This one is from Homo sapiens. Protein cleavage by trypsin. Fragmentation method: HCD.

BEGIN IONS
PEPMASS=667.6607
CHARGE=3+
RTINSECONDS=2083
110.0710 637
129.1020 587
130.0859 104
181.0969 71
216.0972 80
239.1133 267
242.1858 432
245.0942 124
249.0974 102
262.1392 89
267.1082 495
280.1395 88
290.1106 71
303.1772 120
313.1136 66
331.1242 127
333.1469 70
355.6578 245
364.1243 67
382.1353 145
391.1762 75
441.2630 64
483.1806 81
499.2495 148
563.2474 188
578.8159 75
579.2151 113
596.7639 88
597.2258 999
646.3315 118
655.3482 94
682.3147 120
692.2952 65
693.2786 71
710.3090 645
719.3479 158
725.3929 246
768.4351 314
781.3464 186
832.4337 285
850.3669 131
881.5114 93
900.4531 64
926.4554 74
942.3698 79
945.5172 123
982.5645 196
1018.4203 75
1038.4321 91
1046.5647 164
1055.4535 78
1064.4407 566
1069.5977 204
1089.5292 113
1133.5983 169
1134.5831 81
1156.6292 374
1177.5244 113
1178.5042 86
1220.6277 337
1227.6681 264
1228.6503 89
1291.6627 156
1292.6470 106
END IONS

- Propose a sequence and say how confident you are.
  * HEDTNLASSTIIRPGM[+15.9949]DK: very high

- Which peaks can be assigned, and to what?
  [(597.2258, "b5"), (710.3090, "b6"), (110.0710, "immonium H"), (129.1020, "y1-H2O"), (267.1082, "b2"), (1156.6292, "y11-CH4SO"), (1220.6277, "y11"), (768.4351, "y7-CH4SO"), (832.4337, "y7"), (239.1133, "a2"), (1227.6681, "y12-CH4SO"), (355.6578, "b6(2+)"), (1069.5977, "y10-CH4SO"), (982.5645, "y9-CH4SO"), (563.2474, "y5"), (781.3464, "b7"), (1133.5983, "y10"), (1046.5647, "y9"), (719.3479, "y6"), (1291.6627, "y12"), (499.2495, "y5-CH4SO"), (382.1353, "b3"), (850.3669, "b8-H2O"), (331.1242, "internal-DTN"), (945.5172, "y8"), (682.3147, "a6"), (646.3315, "y12(2+)"), (579.2151, "b5-H2O"), (130.0859, "y1-NH3"), (249.0974, "b2-H2O"), (655.3482, "y6-CH4SO"), (262.1392, "y2"), (483.1806, "b4"), (216.0972, "internal-TN"), (391.1762, "b7(2+)"), (693.2786, "b6-NH3"), (290.1106, "b5-H2O(2+)"), (364.1243, "b3-H2O"), (313.1136, "internal-DTN-H2O"), (692.2952, "b6-H2O")]

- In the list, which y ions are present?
  y2, y5, y6, y7, y8, y9, y10, y11 and y12.